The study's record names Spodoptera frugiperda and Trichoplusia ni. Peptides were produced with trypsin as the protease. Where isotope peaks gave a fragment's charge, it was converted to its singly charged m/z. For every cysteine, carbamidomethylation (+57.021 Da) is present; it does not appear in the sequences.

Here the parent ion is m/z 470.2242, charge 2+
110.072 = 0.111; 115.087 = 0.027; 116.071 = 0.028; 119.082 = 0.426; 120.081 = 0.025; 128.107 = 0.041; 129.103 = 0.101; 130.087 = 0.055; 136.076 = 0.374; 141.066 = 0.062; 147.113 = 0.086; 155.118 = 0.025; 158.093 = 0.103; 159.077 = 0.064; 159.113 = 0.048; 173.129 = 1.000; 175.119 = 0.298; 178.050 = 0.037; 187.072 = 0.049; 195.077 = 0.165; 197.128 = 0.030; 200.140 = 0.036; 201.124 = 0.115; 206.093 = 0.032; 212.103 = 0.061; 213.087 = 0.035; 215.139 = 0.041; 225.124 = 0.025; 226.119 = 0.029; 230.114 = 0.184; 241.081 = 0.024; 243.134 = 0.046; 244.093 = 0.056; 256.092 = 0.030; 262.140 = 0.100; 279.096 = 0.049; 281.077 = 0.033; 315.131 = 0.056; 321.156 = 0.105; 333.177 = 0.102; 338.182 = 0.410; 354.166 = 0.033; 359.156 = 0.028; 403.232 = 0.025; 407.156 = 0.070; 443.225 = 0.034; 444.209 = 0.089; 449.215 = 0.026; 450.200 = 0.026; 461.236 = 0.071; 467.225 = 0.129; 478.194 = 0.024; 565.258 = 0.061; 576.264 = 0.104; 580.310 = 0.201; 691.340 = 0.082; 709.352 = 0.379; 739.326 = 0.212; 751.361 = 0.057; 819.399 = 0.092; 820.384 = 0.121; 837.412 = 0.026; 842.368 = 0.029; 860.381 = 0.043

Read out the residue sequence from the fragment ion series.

The precursor m/z of 470.2242 at charge 2+ translates to a neutral mass of 938.434 Da.

y ladder, read from the C-terminal end, beginning with water plus a proton (19.018):
y1 147.113: +128.095 = K
y2 262.140: +115.027 = D
y3 333.177: +71.037 = A
y4 461.236: +128.059 = Q
y5 576.264: +115.028 = D
y6 739.326: +163.062 = Y
Taking the last y ion from MH+ leaves 200.12 = a gap that fits L/I + S, or T + V (order open)

Combined: (200.12 Da)YDQADK. These steps give only the mass of each gap.

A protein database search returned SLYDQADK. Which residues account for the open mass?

Gap 200.12 -> SL (200.116)
Peptide mass: 938.435 Da (calculated).

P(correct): 99%
Explained peaks: y(1) (147.113), y(2) (262.140), y(3) (333.177), y(4) (461.236), y(5) (576.264), y(6) (739.326), b(2) (201.124), y(1)-H2O (129.103), y(1)-NH3 (130.087), y(4)-H2O (443.225), y(4)-NH3 (444.209), a(2) (173.129), internal-DQA (315.131), internal-YDQ (407.156), internal-YDQA (478.194), immonium Y (136.076)